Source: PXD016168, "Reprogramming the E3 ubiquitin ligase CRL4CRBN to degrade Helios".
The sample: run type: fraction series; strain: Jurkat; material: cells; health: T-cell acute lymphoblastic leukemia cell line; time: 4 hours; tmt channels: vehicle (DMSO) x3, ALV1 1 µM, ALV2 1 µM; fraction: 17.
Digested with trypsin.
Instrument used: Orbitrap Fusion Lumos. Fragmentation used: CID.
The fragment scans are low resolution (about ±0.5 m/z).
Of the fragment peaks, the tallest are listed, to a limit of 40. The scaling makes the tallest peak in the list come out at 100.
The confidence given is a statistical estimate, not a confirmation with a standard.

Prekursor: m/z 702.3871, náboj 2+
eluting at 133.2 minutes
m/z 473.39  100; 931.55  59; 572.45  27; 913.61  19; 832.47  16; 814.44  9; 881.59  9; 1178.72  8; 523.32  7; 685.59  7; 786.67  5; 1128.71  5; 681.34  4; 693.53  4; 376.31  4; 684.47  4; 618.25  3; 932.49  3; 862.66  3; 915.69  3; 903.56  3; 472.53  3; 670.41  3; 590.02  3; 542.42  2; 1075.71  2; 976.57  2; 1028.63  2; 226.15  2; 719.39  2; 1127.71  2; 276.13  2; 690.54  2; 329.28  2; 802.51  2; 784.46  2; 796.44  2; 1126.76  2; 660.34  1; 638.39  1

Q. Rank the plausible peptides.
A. EDMLETLVPK[TMT6plex]
Estimated confidence: firm, 99%

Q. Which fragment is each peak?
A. 473.39 y_2, 572.45 y_3, 618.25 b_5, 685.59 y_4, 693.53 precursor-H2O++, 719.39 b_6, 786.67 y_5, 814.44 b_7-H2O, 832.47 b_7, 903.56 a_8, 913.61 b_8-H2O, 915.69 y_6, 931.55 b_8, 932.49 b_8 M+1, 1028.63 b_9

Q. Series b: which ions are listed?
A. b5, b6, b7, b8 and b9.

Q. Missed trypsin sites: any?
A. Zero missed sites.